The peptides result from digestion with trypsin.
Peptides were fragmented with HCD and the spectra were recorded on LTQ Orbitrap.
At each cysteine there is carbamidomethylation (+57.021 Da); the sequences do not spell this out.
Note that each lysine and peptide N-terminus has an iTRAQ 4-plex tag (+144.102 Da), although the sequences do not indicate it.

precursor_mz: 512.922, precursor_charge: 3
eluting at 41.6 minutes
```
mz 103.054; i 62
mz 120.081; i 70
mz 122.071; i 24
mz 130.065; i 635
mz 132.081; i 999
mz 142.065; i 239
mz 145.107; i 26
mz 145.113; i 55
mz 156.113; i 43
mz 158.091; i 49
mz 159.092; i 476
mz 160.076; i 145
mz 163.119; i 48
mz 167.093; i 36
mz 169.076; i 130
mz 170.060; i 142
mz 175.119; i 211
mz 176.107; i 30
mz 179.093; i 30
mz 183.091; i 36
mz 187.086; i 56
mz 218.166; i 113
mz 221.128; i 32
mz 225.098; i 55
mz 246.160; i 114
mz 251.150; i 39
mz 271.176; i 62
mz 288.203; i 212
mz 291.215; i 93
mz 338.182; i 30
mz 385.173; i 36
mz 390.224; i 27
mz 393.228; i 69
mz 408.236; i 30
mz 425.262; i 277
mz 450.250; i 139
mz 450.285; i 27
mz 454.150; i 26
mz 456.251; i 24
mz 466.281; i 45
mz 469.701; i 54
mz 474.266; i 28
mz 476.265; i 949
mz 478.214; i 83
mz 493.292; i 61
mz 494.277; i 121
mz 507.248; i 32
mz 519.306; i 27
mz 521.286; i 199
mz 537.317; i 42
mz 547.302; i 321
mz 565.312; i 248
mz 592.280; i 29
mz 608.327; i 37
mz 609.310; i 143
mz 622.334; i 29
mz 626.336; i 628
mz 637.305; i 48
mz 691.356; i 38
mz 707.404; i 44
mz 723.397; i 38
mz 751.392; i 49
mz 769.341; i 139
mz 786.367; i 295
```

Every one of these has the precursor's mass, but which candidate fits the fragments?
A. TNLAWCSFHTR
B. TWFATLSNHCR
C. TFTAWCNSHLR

C
Matched b and y fragment ions: 2 for A, 4 for B and 10 for C.

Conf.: 0.99
Peak labels: 175.119 = y1 +R | 288.203 = y2 +L | 425.262 = y3 +H | 626.336 = y5 +NS | 786.367 = y6 +C | 246.160 = b1 +T | 393.228 = b2 +F | 494.277 = b3 +T | 565.312 = b4 +A | 751.392 = b5 +W | 158.091 = y1-NH3 | 271.176 = y2-NH3 | 408.236 = y3-NH3 | 608.327 = y5-H2O | 609.310 = y5-NH3 | 769.341 = y6-NH3 | 385.173 = y6-NH3^2+ | 478.214 = y7-NH3^2+ | 637.305 = y10-H2O^2+ | 476.265 = b3-H2O | 547.302 = b4-H2O | 218.166 = a1 | 466.281 = a3 | 537.317 = a4 | 723.397 = a5 | 507.248 = p-NH3^3+ | 225.098 = SH internal | 251.150 = HL internal | 338.182 = SHL internal | 120.081 = imm. F | 159.092 = imm. W